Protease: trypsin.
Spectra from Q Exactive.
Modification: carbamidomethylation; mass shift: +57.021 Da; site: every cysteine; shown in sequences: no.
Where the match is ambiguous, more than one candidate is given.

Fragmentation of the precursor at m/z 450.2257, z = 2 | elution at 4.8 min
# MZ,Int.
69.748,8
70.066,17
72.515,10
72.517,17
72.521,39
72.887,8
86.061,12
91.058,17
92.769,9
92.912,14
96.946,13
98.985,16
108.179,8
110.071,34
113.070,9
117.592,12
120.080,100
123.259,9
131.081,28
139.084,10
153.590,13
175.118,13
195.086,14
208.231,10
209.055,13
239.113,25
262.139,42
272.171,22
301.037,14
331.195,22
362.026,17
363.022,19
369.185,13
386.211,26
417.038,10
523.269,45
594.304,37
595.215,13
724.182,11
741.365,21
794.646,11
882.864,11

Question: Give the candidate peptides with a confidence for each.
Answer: GTFAHNPR
Match probability: 0.99

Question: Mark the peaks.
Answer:
mz,ion
120.080,immonium F
523.269,y(4)
262.139,y(4) 2+
594.304,y(5)
110.071,immonium H
131.081,a(2)
386.211,y(3)
272.171,y(2)
741.365,y(6)
70.066,immonium P
175.118,y(1)
369.185,y(3)-NH3

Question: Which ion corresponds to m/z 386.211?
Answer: Ion y(3) is the peak at m/z 386.211: the last 3 residues (NPR), charge 1+.

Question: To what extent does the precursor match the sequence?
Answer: Taking 450.2278 as the calculated m/z, the error equals -4.6 ppm.